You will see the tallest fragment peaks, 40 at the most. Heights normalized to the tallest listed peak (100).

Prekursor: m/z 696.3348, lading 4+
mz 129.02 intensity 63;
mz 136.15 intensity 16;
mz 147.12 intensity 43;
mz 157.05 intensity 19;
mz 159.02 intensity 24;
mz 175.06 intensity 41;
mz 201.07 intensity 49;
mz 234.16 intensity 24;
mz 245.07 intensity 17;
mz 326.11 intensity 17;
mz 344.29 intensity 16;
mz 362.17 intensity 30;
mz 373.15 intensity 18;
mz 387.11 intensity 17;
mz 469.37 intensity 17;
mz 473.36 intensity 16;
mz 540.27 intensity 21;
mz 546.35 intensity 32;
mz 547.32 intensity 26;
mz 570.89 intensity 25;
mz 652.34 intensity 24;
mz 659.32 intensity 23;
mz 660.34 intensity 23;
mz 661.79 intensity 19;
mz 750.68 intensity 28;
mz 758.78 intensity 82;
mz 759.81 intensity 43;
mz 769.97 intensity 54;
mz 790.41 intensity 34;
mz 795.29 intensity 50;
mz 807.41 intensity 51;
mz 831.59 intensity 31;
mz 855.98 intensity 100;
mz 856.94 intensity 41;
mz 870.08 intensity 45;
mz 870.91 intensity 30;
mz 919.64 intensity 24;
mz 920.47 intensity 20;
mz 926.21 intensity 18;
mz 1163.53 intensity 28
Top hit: SSDDAGPGAWKPPPPPQSSKPSFSAMR, probability 0.90
Elemental formula: C122H184N34O39S | Calculated mass: 2781.3181 Da | Intensity explained: 49% | Source protein: Capping protein, Arp2/3 and myosin-I linker protein 3 (Carmil3, Q3UFQ8) | Location: 1193-1219 | Protein's organism: Mus musculus | Neutral mass: 2781.310 Da
Matched peaks: 795.29 is y7 | 661.79 is y12++ | 758.78 is y14++ | 807.41 is y15++ | 855.98 is y16++ | 769.97 is y22+++ | 344.29 is b8++ | 387.11 is b4-H2O | 926.21 is b10-H2O | 147.12 is a2 | 659.32 is a8 | 157.05 is b2-H2O or y1-H2O | 175.06 is y1 or b2 | 750.68 is y21+++ or y14-NH3++ | 870.08 is y25+++ or b26+++ | 159.02 is W immonium

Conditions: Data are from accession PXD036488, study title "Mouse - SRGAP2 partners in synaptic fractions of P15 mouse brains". Sample source (organism): Mus musculus. The study identifies proteins that form complexes with SRGAP2 in developing synapses. The sample: strain: Swiss; material: brain synaptic membrane fraction; time: postnatal day 15; extract: co-immunoprecipitation, on-bead tryptic digest. The peptides come from proteins digested with trypsin. How were the spectra acquired? On Orbitrap Fusion, using HCD. Low-resolution MS/MS; allow 0.5 m/z on fragment masses.